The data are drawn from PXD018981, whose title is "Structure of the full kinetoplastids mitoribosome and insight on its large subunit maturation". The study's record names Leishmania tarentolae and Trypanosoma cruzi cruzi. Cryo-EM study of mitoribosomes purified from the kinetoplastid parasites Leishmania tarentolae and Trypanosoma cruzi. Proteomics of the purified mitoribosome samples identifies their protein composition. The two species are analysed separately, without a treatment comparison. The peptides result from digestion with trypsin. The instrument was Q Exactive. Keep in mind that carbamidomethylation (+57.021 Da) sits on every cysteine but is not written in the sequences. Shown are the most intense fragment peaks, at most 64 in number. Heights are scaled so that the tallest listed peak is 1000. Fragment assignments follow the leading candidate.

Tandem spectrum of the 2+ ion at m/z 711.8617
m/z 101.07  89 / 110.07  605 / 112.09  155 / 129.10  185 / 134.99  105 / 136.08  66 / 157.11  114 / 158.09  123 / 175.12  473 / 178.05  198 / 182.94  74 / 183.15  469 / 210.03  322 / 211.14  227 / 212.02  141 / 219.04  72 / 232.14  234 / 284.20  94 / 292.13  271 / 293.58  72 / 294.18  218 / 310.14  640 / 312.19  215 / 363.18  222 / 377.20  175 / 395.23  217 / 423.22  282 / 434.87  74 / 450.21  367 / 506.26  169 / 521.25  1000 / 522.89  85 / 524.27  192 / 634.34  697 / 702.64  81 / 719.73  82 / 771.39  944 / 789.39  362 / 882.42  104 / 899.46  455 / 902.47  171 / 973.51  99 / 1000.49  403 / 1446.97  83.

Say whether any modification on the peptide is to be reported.
Yes (cyclisation to pyroglutamate on the N-terminus).

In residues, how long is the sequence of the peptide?
Residues: 13.

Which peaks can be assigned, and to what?
175.12 (y1) | 232.14 (y2) | 363.18 (y3) | 450.21 (y4) | 521.25 (y5) | 634.34 (y6) | 771.39 (y7) | 899.46 (y8) | 1000.49 (y9) | 310.14 (b3) | 423.22 (b4) | 524.27 (b5) | 789.39 (b7) | 902.47 (b8) | 973.51 (b9) | 157.11 (y1-H2O) | 158.09 (y1-NH3) | 377.20 (y7-H2O++) | 882.42 (y8-NH3) | 292.13 (b3-H2O) | 506.26 (b5-H2O) | 395.23 (a4) | 183.15 (internal PL-CO) | 211.14 (internal PL) | 294.18 (internal TPL-H2O) | 312.19 (internal TPL) | 101.07 (immonium Q) | 110.07 (immonium H) | 112.09 (immonium R-NH3)

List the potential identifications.
(pyro)-QTPLTQHIASMGR
Match probability: 99%
Alternative assignments: none found

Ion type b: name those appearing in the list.
b3, b4, b5, b7, b8 and b9.

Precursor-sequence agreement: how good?
Theoretical m/z 711.8615; mass error +0.2 ppm.

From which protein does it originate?
Uncharacterized protein (LtaPh_3215351, A0A640KQ23, Leishmania tarentolae), residues 92 to 104.